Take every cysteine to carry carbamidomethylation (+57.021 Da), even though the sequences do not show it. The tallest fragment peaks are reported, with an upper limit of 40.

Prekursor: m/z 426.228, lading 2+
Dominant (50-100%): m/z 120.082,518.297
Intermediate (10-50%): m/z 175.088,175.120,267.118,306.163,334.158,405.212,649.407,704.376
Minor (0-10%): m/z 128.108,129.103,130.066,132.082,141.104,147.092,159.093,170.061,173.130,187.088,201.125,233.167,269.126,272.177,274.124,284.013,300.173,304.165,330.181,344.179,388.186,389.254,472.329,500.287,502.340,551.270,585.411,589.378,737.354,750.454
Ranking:
- FWITER (0.99)
Modified residues: none; Calculated monoisotopic mass: 850.4337 Da; Matched intensity: 65%; Protein: Sideroflexin-4 (SFXN4, Q6P4A7); Neutral mass: 850.441 Da; Order taken from the database: none
Peak identities:
y1 175.120
y2 304.165
y3 405.212
y4 518.297
y5 704.376
b2 334.158
y3-NH3 388.186
y4-H2O 500.287
y5-NH3^2 344.179
a2 306.163
WI-CO internal 272.177
WI internal 300.173
immonium F 120.082
immonium W 159.093

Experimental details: The sample material stems from Homo sapiens. Enzymatic digestion was performed using trypsin. Precursors were fragmented using HCD.